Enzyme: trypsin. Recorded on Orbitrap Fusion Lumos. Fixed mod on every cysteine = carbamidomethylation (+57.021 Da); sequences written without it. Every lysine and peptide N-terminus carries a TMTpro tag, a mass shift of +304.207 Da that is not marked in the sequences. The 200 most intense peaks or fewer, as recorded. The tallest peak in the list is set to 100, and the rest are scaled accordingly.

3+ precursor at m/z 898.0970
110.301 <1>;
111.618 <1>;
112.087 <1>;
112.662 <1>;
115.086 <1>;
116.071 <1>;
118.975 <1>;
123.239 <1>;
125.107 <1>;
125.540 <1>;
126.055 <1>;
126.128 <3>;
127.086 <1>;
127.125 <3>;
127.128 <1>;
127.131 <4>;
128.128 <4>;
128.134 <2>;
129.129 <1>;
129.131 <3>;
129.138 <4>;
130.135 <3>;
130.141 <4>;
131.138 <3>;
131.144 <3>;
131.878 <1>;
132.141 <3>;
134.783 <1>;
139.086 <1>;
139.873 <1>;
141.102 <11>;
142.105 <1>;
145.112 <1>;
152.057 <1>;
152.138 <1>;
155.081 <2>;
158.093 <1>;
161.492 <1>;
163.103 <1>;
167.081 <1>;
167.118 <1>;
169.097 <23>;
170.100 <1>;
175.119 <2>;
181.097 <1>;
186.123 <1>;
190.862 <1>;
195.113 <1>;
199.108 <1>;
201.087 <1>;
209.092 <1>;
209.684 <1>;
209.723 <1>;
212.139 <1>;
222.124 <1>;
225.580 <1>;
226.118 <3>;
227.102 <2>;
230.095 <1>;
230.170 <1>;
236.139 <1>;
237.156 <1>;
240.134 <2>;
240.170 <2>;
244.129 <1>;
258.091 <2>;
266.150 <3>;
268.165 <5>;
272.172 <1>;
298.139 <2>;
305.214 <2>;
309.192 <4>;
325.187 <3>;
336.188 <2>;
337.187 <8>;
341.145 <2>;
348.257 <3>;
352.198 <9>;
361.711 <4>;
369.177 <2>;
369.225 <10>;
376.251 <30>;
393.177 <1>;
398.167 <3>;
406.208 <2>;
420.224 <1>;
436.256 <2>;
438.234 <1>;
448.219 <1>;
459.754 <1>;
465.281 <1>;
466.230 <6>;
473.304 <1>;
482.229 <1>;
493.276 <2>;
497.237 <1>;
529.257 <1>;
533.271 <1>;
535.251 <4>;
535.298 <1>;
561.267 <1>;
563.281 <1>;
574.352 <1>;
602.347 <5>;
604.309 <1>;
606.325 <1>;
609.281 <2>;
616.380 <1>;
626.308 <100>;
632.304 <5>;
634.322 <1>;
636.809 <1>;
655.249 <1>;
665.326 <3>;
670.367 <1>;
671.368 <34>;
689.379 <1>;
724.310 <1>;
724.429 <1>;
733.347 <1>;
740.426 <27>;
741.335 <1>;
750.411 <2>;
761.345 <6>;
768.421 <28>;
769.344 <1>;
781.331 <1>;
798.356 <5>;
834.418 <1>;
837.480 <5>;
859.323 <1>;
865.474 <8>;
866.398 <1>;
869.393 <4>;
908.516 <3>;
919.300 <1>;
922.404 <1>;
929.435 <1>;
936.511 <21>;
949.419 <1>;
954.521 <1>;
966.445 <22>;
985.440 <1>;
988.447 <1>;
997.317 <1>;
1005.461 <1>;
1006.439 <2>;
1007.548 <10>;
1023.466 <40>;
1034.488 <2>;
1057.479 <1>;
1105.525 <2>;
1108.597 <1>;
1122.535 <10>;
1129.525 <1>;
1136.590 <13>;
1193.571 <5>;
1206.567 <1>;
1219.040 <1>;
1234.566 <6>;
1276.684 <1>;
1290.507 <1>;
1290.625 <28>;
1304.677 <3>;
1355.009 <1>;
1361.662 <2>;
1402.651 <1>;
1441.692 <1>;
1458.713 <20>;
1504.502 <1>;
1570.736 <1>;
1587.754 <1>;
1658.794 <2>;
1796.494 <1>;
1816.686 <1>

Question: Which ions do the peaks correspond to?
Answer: y1 at 175.119; y2 at 272.172; y3 at 369.225; y4 at 529.257; y5 at 626.308; y6 at 741.335; y7 at 798.356; y8 at 869.393; y9 at 966.445; y10 at 1023.466; y11 at 1122.535; y12 at 1193.571; y13 at 1290.625; y14 at 1361.662; y15 at 1458.713; y16 at 1587.754; y17 at 1658.794; b1 at 376.251; b2 at 473.304; b3 at 602.347; b4 at 769.344; b5 at 866.398; b7 at 1034.488; b8 at 1105.525; b9 at 1234.566; b11 at 1402.651; b13 at 1570.736; y1-NH3 at 158.093; y3-NH3 at 352.198; y5-NH3 at 609.281; y6-NH3 at 724.310; y7-NH3 at 781.331; y9-NH3 at 949.419; y10-H2O at 1005.461; y10-NH3 at 1006.439; y13-H2O²⁺ at 636.809; y15-NH3 at 1441.692; b4-H3PO4 at 671.368; b5-H3PO4 at 768.421; b6-H3PO4 at 865.474; b7-H3PO4 at 936.511; b8-H3PO4 at 1007.548; b9-H3PO4 at 1136.590; b11-H3PO4 at 1304.677; a1 at 348.257; a3 at 574.352; a9 at 1206.567; int. GP-CO at 127.086; int. PA-CO at 141.102; int. GP at 155.081; int. PP-CO at 167.118; int. PA at 169.097; int. PP at 195.113; int. PE-CO at 199.108; int. AE at 201.087; int. PE-H2O at 209.092; int. GPA at 226.118; int. PE at 227.102; int. PC-CO at 230.095; int. PAA at 240.134; int. PC at 258.091; int. PPA at 266.150; int. PAV at 268.165; int. AEP at 298.139; int. PAVG at 325.187; int. PPAA at 337.187; int. PAGD at 341.145; int. PAAE at 369.177; int. PAPAV at 436.256; int. PPAAE at 466.230; int. PAPAVG at 493.276; int. PPAAEP at 563.281; immonium R-NH3 at 112.087; cleaved tag at 305.214; reporter ion at 126.128; reporter ion at 127.125; reporter ion at 127.128; reporter ion at 127.131; reporter ion at 128.128; reporter ion at 128.134; reporter ion at 129.129; reporter ion at 129.131; reporter ion at 129.138; reporter ion at 130.135; reporter ion at 130.141; reporter ion at 131.138; reporter ion at 131.144; reporter ion at 132.141; int. PA-CO M+1 at 142.105; int. PA M+1 at 170.100

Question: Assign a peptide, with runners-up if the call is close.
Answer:
  APES[Phospho]PPAAEPAPAVGPAGDPCPPR	99%

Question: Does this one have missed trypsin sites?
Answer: None were missed.

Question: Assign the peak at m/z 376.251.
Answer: You are looking at b1 at m/z 376.251, which corresponds to the first residue (A), charge 1+.

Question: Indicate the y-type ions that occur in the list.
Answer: y1, y2, y3, y4, y5, y6, y7, y8, y9, y10, y11, y12, y13, y14, y15, y16 and y17.

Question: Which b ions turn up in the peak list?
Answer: b1, b2, b3, b4, b5, b7, b8, b9, b11 and b13.